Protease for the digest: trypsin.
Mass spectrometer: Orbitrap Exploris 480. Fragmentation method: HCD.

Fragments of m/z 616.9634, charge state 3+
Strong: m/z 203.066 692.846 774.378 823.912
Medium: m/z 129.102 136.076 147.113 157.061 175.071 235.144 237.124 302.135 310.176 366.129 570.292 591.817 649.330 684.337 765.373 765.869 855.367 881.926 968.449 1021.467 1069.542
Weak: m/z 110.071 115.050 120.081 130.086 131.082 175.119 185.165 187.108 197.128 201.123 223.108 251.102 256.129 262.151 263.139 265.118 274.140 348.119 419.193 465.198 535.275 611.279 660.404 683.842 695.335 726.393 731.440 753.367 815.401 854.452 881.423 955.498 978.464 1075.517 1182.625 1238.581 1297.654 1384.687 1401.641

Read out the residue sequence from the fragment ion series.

In neutral form, the 3+ precursor at m/z 616.9634 has a mass of 1847.868 Da.

y series (read from the C-terminus; start 19.018, water plus a proton):
y1 147.113: +128.095 = K
y2 310.176: +163.063 = Y
y4 570.292: +260.116 = a mass that would fit L/I + M(+15.99), or P + Y
y5 726.393: +156.101 = R
y6 854.452: +128.059 = Q
y7 955.498: +101.046 = T
y8 1069.542: +114.044 = N
y9 1182.625: +113.083 = L/I
y10 1297.654: +115.029 = D
y11 1384.687: +87.033 = S
Taking the last y ion from MH+ leaves 464.19 = an unassigned stretch

Series: b; read from: N-terminus; start: a proton (1.007):
b2 203.066: +202.059 = a mass that would fit A + M, or D + S
b3 302.135: +99.069 = V
b4 465.198: +163.063 = Y

Reading, N- to C-terminus: [202.059 Da]VYSDLNTQR[260.116 Da]YK (unresolved stretches are given as masses). L = Leu or Ile.

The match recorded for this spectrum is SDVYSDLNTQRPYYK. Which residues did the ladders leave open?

202.059: SD, 202.059 by calculation
260.116: PY, 260.116 by calculation
Total: 1847.869 Da calculated, 1847.868 Da from the precursor.

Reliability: 99%
Annotation: 129.102: y1-H2O, 130.086: y1-NH3, 136.076: imm Y, 147.113: y1, 175.071: a2, 203.066: b2, 223.108: YS-CO internal, 235.144: VY-CO internal, 237.124: y3²⁺, 251.102: YS internal, 263.139: VY internal, 274.140: a3, 302.135: b3, 310.176: y2, 348.119: YSD-H2O internal, 366.129: YSD internal, 465.198: b4, 535.275: y8²⁺, 570.292: y4, 591.817: y9²⁺, 649.330: y10²⁺, 683.842: y11-H2O²⁺, 684.337: y11-NH3²⁺, 692.846: y11²⁺, 726.393: y5, 765.373: y12-H2O²⁺, 765.869: y12-NH3²⁺, 774.378: y12²⁺, 815.401: y13-NH3²⁺, 823.912: y13²⁺, 854.452: y6, 881.423: y14²⁺, 881.926: y14²⁺ isotope, 955.498: y7, 1069.542: y8, 1182.625: y9, 1297.654: y10, 1384.687: y11